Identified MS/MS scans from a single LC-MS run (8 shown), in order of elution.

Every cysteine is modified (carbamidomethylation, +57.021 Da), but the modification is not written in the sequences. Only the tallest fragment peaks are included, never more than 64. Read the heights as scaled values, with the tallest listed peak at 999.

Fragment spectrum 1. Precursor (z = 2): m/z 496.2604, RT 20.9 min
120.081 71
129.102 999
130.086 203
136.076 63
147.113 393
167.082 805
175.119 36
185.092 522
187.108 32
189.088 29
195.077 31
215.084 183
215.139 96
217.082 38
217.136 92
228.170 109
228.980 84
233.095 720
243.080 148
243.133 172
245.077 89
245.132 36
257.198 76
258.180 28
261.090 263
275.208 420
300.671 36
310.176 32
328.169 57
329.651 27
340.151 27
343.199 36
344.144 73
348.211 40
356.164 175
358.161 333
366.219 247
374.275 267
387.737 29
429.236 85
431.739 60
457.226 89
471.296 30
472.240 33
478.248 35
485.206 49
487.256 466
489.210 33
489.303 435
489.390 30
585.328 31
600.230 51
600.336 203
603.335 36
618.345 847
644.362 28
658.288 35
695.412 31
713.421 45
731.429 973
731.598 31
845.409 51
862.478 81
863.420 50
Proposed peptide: EMLEDVKK
Probability correct: 0.99
Modifications: none
Error: +0.7 ppm
Share of listed intensity explained: 77%
Stretches of unproven order: none
Matched peaks:
120.081 71 ?
129.102 999 y1-H2O
130.086 203 y1-NH3
136.076 63 ?
147.113 393 y1
167.082 805 ?
175.119 36 ?
185.092 522 ?
187.108 32 ?
189.088 29 ?
195.077 31 ?
215.084 183 ?
215.139 96 int LE-CO
217.082 38 int ED-CO
217.136 92 int ML-CO
228.170 109 int VK
228.980 84 ?
233.095 720 a2
243.080 148 b2-H2O
243.133 172 int LE
245.077 89 int ED
245.132 36 int ML
257.198 76 y2-H2O
258.180 28 y2-NH3
261.090 263 b2
275.208 420 y2
300.671 36 y5-H2O++
310.176 32 ?
328.169 57 ?
329.651 27 ?
340.151 27 int LED-H2O
343.199 36 int DVK
344.144 73 int EDV
348.211 40 ?
356.164 175 b3-H2O
358.161 333 int LED
366.219 247 y6++
374.275 267 y3
387.737 29 ?
429.236 85 ?
431.739 60 y7++
457.226 89 int LEDV
471.296 30 y4-H2O
472.240 33 int EDVK
478.248 35 ?
485.206 49 b4-H2O
487.256 466 parent-H2O++
489.210 33 ?
489.303 435 y4
489.390 30 ?
585.328 31 ?
600.230 51 b5-H2O
600.336 203 y5-H2O
603.335 36 ?
618.345 847 y5
644.362 28 ?
658.288 35 ?
695.412 31 ?
713.421 45 y6-H2O
731.429 973 y6
731.598 31 ?
845.409 51 b7
862.478 81 y7
863.420 50 ?

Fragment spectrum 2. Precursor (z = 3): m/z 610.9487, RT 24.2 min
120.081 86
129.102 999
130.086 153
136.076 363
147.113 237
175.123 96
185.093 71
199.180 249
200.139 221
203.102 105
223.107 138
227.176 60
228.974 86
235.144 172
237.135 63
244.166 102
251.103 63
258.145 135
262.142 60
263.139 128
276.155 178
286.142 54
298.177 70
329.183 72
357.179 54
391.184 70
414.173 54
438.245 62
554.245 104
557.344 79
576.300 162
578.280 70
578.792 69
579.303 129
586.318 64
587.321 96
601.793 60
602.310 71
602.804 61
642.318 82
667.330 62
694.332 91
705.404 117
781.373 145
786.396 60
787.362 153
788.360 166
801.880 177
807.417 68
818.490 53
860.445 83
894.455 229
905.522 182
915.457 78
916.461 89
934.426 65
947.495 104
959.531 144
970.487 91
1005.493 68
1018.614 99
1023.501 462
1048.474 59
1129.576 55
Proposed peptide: REVEQYENPAYAM[Oxidation]SK
Probability correct: 0.90
Modifications: oxidation on M13
Error: -0.6 ppm
Share of listed intensity explained: 28%
Stretches of unproven order: R1-Q5, Y6-E7, P9-S14
Matched peaks:
120.081 86 ?
129.102 999 y1-H2O
130.086 153 y1-NH3
136.076 363 immonium Y
147.113 237 y1
175.123 96 ?
185.093 71 ?
199.180 249 ?
200.139 221 ?
203.102 105 ?
223.107 138 ?
227.176 60 ?
228.974 86 ?
235.144 172 ?
237.135 63 ?
244.166 102 ?
251.103 63 ?
258.145 135 ?
262.142 60 ?
263.139 128 ?
276.155 178 ?
286.142 54 ?
298.177 70 ?
329.183 72 ?
357.179 54 ?
391.184 70 ?
414.173 54 ?
438.245 62 ?
554.245 104 ?
557.344 79 ?
576.300 162 ?
578.280 70 ?
578.792 69 ?
579.303 129 ?
586.318 64 ?
587.321 96 ?
601.793 60 ?
602.310 71 ?
602.804 61 ?
642.318 82 b5
667.330 62 ?
694.332 91 ?
705.404 117 ?
781.373 145 ?
786.396 60 ?
787.362 153 b6-H2O
788.360 166 b6-NH3
801.880 177 ?
807.417 68 ?
818.490 53 ?
860.445 83 ?
894.455 229 ?
905.522 182 ?
915.457 78 ?
916.461 89 ?
934.426 65 b7
947.495 104 ?
959.531 144 ?
970.487 91 ?
1005.493 68 ?
1018.614 99 ?
1023.501 462 ?
1048.474 59 b8
1129.576 55 ?

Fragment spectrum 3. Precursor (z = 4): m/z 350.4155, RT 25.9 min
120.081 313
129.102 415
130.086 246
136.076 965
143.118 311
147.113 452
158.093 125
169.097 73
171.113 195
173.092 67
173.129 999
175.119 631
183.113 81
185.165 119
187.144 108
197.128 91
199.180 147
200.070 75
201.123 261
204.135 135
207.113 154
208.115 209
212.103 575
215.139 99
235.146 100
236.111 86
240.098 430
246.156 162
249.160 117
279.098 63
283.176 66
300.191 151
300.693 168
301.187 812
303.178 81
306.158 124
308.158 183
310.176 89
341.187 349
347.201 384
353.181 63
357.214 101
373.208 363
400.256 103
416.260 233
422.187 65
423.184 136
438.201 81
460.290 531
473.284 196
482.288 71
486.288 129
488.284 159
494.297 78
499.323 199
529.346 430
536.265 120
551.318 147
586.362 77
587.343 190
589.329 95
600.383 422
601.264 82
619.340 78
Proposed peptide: YDMAPAMHVAHR
Probability correct: 0.90
Modifications: none
Error: -0.3 ppm
Share of listed intensity explained: 14%
Stretches of unproven order: Y1-D2, M3-M7, V9-H11
Matched peaks:
120.081 313 ?
129.102 415 ?
130.086 246 ?
136.076 965 immonium Y
143.118 311 ?
147.113 452 ?
158.093 125 y1-NH3
169.097 73 ?
171.113 195 ?
173.092 67 ?
173.129 999 ?
175.119 631 y1
183.113 81 ?
185.165 119 ?
187.144 108 ?
197.128 91 ?
199.180 147 ?
200.070 75 ?
201.123 261 ?
204.135 135 ?
207.113 154 ?
208.115 209 ?
212.103 575 ?
215.139 99 ?
235.146 100 ?
236.111 86 ?
240.098 430 ?
246.156 162 ?
249.160 117 ?
279.098 63 b2
283.176 66 ?
300.191 151 ?
300.693 168 ?
301.187 812 ?
303.178 81 ?
306.158 124 ?
308.158 183 ?
310.176 89 y5++
341.187 349 ?
347.201 384 ?
353.181 63 ?
357.214 101 ?
373.208 363 ?
400.256 103 ?
416.260 233 ?
422.187 65 ?
423.184 136 ?
438.201 81 ?
460.290 531 ?
473.284 196 ?
482.288 71 y4
486.288 129 ?
488.284 159 ?
494.297 78 ?
499.323 199 ?
529.346 430 ?
536.265 120 ?
551.318 147 ?
586.362 77 ?
587.343 190 ?
589.329 95 ?
600.383 422 ?
601.264 82 ?
619.340 78 y5

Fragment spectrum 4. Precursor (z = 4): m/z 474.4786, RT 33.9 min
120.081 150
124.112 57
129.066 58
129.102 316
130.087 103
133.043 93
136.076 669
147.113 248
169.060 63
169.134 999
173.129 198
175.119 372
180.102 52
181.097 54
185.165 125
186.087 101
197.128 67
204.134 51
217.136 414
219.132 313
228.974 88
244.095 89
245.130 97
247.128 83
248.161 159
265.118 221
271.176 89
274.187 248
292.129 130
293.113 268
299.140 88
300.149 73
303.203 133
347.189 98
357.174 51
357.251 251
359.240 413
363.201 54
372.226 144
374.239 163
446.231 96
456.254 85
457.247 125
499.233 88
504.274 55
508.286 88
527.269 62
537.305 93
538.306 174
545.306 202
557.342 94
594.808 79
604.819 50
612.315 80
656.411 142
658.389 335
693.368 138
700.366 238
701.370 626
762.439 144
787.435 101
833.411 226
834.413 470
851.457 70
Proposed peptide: LM[Oxidation]THLPFCADPSHPAGK
Probability correct: 0.90
Modifications: oxidation on M2
Error: -0.7 ppm
Share of listed intensity explained: 14%
Stretches of unproven order: L1-H4, P6-D10, P11-H13, P14-A15
Matched peaks:
120.081 150 immonium F
124.112 57 ?
129.066 58 ?
129.102 316 y1-H2O
130.087 103 y1-NH3
133.043 93 immonium C(cam)
136.076 669 ?
147.113 248 y1
169.060 63 ?
169.134 999 ?
173.129 198 ?
175.119 372 ?
180.102 52 ?
181.097 54 ?
185.165 125 ?
186.087 101 ?
197.128 67 b2-CH4SO
204.134 51 y2
217.136 414 ?
219.132 313 ?
228.974 88 ?
244.095 89 ?
245.130 97 ?
247.128 83 ?
248.161 159 ?
265.118 221 ?
271.176 89 ?
274.187 248 ?
292.129 130 ?
293.113 268 ?
299.140 88 ?
300.149 73 ?
303.203 133 ?
347.189 98 y7++
357.174 51 ?
357.251 251 ?
359.240 413 ?
363.201 54 ?
372.226 144 y4
374.239 163 ?
446.231 96 ?
456.254 85 ?
457.247 125 ?
499.233 88 b4
504.274 55 ?
508.286 88 ?
527.269 62 ?
537.305 93 ?
538.306 174 ?
545.306 202 ?
557.342 94 ?
594.808 79 ?
604.819 50 ?
612.315 80 b5
656.411 142 ?
658.389 335 ?
693.368 138 y7
700.366 238 ?
701.370 626 ?
762.439 144 ?
787.435 101 ?
833.411 226 ?
834.413 470 ?
851.457 70 ?

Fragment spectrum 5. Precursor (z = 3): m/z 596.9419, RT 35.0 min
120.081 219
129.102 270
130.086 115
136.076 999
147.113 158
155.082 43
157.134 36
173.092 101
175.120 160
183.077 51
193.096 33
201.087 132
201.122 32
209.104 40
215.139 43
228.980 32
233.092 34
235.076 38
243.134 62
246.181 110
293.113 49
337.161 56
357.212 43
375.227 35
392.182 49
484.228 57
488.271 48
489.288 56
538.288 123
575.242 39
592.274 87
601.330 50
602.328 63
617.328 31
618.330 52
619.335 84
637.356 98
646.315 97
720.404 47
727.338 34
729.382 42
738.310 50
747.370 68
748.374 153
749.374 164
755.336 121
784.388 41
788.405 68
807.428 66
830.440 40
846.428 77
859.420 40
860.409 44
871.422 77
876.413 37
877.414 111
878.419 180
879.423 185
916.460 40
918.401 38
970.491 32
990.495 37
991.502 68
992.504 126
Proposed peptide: KYDQGYYSM[Oxidation]VYEVK
Probability correct: 0.99
Modifications: oxidation on M9
Error: -2.1 ppm
Share of listed intensity explained: 45%
Stretches of unproven order: K1-G5
Matched peaks:
120.081 219 ?
129.102 270 y1-H2O
130.086 115 y1-NH3
136.076 999 immonium Y
147.113 158 y1
155.082 43 ?
157.134 36 ?
173.092 101 ?
175.120 160 ?
183.077 51 ?
193.096 33 ?
201.087 132 ?
201.122 32 ?
209.104 40 ?
215.139 43 ?
228.980 32 ?
233.092 34 ?
235.076 38 ?
243.134 62 ?
246.181 110 y2
293.113 49 ?
337.161 56 ?
357.212 43 y3-H2O
375.227 35 y3
392.182 49 int VYE
484.228 57 ?
488.271 48 ?
489.288 56 ?
538.288 123 y4
575.242 39 b5-NH3
592.274 87 b5
601.330 50 ?
602.328 63 ?
617.328 31 ?
618.330 52 ?
619.335 84 ?
637.356 98 y5
646.315 97 ?
720.404 47 ?
727.338 34 a6
729.382 42 ?
738.310 50 b6-NH3
747.370 68 ?
748.374 153 ?
749.374 164 ?
755.336 121 b6
784.388 41 y6
788.405 68 ?
807.428 66 y7-CH4SO
830.440 40 ?
846.428 77 ?
859.420 40 ?
860.409 44 ?
871.422 77 y7
876.413 37 ?
877.414 111 ?
878.419 180 ?
879.423 185 ?
916.460 40 ?
918.401 38 b7
970.491 32 y8-CH4SO
990.495 37 ?
991.502 68 ?
992.504 126 ?

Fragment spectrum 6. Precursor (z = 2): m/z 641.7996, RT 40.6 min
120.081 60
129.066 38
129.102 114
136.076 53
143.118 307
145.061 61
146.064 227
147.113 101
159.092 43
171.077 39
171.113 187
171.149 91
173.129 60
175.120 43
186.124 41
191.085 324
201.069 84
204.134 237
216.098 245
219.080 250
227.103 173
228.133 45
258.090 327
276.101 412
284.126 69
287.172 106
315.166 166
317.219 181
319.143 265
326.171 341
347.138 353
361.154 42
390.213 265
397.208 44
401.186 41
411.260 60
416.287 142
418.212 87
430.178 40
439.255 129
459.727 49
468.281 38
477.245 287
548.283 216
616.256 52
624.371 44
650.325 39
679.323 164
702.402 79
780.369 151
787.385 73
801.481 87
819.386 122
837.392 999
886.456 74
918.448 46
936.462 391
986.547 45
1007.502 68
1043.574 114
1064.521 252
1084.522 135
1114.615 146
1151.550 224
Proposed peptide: MSGAVGTMASWGK
Probability correct: 0.99
Modifications: none
Error: +0.1 ppm
Share of listed intensity explained: 70%
Stretches of unproven order: none
Matched peaks:
120.081 60 ?
129.066 38 int GA
129.102 114 y1-H2O
136.076 53 ?
143.118 307 int AV-CO
145.061 61 int SG
146.064 227 ?
147.113 101 y1
159.092 43 immonium W
171.077 39 ?
171.113 187 int AV
171.149 91 ?
173.129 60 ?
175.120 43 ?
186.124 41 y2-H2O
191.085 324 a2
201.069 84 b2-H2O
204.134 237 y2
216.098 245 int SGA
219.080 250 b2
227.103 173 ?
228.133 45 int GAV
258.090 327 b3-H2O
276.101 412 b3
284.126 69 ?
287.172 106 ?
315.166 166 int SGAV
317.219 181 ?
319.143 265 a4
326.171 341 ?
347.138 353 b4
361.154 42 int GTMA
390.213 265 y3
397.208 44 ?
401.186 41 ?
411.260 60 ?
416.287 142 ?
418.212 87 ?
430.178 40 ?
439.255 129 ?
459.727 49 y9-H2O++
468.281 38 ?
477.245 287 y4
548.283 216 y5
616.256 52 ?
624.371 44 ?
650.325 39 ?
679.323 164 y6
702.402 79 ?
780.369 151 y7
787.385 73 ?
801.481 87 ?
819.386 122 y8-H2O
837.392 999 y8
886.456 74 ?
918.448 46 y9-H2O
936.462 391 y9
986.547 45 ?
1007.502 68 y10
1043.574 114 ?
1064.521 252 y11
1084.522 135 ?
1114.615 146 ?
1151.550 224 y12

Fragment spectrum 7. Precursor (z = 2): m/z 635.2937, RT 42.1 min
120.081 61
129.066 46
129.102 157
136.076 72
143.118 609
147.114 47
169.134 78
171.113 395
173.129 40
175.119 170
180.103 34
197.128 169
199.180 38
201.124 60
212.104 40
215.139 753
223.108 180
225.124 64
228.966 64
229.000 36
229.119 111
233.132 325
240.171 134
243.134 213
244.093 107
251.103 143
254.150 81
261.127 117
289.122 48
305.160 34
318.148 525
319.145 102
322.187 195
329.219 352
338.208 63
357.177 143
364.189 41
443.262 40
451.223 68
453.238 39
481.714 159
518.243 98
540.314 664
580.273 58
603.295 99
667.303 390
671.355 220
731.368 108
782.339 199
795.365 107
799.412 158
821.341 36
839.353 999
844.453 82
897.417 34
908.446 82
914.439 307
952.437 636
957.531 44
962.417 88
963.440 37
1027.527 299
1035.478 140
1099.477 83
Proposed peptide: GIM[Oxidation]LGDSEEFR
Probability correct: 0.99
Modifications: oxidation on M3
Error: +1.7 ppm
Share of listed intensity explained: 46%
Stretches of unproven order: G1-I2
Matched peaks:
120.081 61 immonium F
129.066 46 ?
129.102 157 ?
136.076 72 ?
143.118 609 a2
147.114 47 ?
169.134 78 ?
171.113 395 b2
173.129 40 ?
175.119 170 y1
180.103 34 ?
197.128 169 ?
199.180 38 ?
201.124 60 ?
212.104 40 ?
215.139 753 ?
223.108 180 ?
225.124 64 ?
228.966 64 ?
229.000 36 ?
229.119 111 ?
233.132 325 int IM[Oxidation]-CO
240.171 134 ?
243.134 213 ?
244.093 107 ?
251.103 143 ?
254.150 81 b3-CH4SO
261.127 117 int IM[Oxidation]
289.122 48 ?
305.160 34 y2-NH3
318.148 525 b3
319.145 102 ?
322.187 195 y2
329.219 352 ?
338.208 63 ?
357.177 143 ?
364.189 41 ?
443.262 40 ?
451.223 68 ?
453.238 39 ?
481.714 159 ?
518.243 98 ?
540.314 664 ?
580.273 58 y4
603.295 99 parent-CH4SO++
667.303 390 y5
671.355 220 ?
731.368 108 ?
782.339 199 y6
795.365 107 ?
799.412 158 ?
821.341 36 y7-H2O
839.353 999 y7
844.453 82 ?
897.417 34 ?
908.446 82 ?
914.439 307 ?
952.437 636 y8
957.531 44 ?
962.417 88 ?
963.440 37 ?
1027.527 299 ?
1035.478 140 y9-CH4SO
1099.477 83 y9

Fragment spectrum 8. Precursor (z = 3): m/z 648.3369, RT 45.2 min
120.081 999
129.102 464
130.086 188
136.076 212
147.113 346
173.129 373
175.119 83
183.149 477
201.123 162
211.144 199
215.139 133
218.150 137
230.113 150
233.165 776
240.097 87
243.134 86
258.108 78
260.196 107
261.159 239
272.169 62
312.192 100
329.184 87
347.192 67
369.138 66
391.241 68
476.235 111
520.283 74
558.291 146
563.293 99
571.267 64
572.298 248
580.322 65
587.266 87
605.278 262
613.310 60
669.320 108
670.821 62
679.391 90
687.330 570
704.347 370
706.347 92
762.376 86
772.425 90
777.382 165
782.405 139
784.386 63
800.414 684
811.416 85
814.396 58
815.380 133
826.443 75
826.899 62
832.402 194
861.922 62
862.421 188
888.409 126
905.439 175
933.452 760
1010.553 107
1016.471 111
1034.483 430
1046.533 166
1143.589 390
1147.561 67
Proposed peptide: VKGDGTEIPITQVEEEAK
Probability correct: 0.99
Modifications: none
Error: -0.3 ppm
Share of listed intensity explained: 54%
Stretches of unproven order: V1-T6
Matched peaks:
120.081 999 ?
129.102 464 y1-H2O
130.086 188 y1-NH3
136.076 212 ?
147.113 346 y1
173.129 373 ?
175.119 83 ?
183.149 477 ?
201.123 162 y2-NH3
211.144 199 b2-NH3
215.139 133 int IT
218.150 137 y2
230.113 150 int TQ
233.165 776 ?
240.097 87 ?
243.134 86 int EI
258.108 78 ?
260.196 107 ?
261.159 239 ?
272.169 62 ?
312.192 100 int PIT
329.184 87 y3-H2O
347.192 67 y3
369.138 66 ?
391.241 68 ?
476.235 111 y4
520.283 74 ?
558.291 146 b6
563.293 99 y10-H2O++
571.267 64 ?
572.298 248 y10++
580.322 65 ?
587.266 87 y5-H2O
605.278 262 y5
613.310 60 ?
669.320 108 b7-H2O
670.821 62 ?
679.391 90 ?
687.330 570 b7
704.347 370 y6
706.347 92 ?
762.376 86 ?
772.425 90 a8
777.382 165 ?
782.405 139 b8-H2O
784.386 63 ?
800.414 684 b8
811.416 85 ?
814.396 58 y7-H2O
815.380 133 y7-NH3
826.443 75 ?
826.899 62 ?
832.402 194 y7
861.922 62 ?
862.421 188 ?
888.409 126 ?
905.439 175 ?
933.452 760 y8
1010.553 107 b10
1016.471 111 ?
1034.483 430 ?
1046.533 166 y9
1143.589 390 y10
1147.561 67 ?

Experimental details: Experimental condition: organism: Metallosphaera javensis and Candidatus Micrarchaeota ARM-1; material: whole cells; treatment: co-culture with symbiont ARM-1. The digesting enzyme was trypsin. Which instrument and fragmentation? Orbitrap Exploris 480 and HCD.